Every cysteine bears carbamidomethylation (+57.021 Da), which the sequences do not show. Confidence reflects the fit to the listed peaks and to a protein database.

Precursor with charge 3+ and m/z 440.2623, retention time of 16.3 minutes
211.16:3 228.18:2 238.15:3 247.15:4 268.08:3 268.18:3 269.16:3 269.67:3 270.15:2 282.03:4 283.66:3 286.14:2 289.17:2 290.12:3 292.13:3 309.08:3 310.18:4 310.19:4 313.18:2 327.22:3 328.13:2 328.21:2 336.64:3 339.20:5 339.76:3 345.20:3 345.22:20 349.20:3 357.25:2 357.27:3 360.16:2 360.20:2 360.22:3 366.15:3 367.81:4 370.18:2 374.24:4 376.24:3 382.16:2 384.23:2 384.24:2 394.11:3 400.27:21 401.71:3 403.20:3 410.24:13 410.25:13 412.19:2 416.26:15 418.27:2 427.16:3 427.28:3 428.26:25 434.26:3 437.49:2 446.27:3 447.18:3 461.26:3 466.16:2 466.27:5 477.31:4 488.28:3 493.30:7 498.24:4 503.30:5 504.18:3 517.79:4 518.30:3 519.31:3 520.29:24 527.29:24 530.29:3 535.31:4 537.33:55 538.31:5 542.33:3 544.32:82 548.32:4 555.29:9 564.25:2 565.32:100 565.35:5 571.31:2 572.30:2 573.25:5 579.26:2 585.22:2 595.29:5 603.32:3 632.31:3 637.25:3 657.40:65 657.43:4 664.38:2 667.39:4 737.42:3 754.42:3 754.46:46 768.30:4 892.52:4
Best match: RVATHPIQALGR
Match confidence: 99%
Modified residues: none | Formula: C57H99N21O15 | Mass error: +1.6 ppm | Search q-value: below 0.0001 | Protein: Organic solvent resistance transport system permease (CCNA_03809, A0A0H3CEF2) | Location: 9-20 | Order not fixed by the main ion series: R1-T4, L10-R12
Assigned peaks:
b3-NH3: 310.19
PIQ internal: 339.20
y3: 345.22
a4: 400.27
PIQA internal: 410.24
b4-H2O: 410.25
y4: 416.26
b4: 428.26
precursor-H2O+++: 434.26
y8++: 446.27
y5-NH3: 527.29
b10-H2O++: 535.31
a5: 537.33
y5: 544.32
b5: 565.32
y6: 657.40
y7-NH3: 737.42
y7: 754.46

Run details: The sample comes from Caulobacter vibrioides NA1000. Recorded for this sample: strain: NA1000; medium: PYE. Proteins were digested with trypsin. Instrument of acquisition: timsTOF Pro.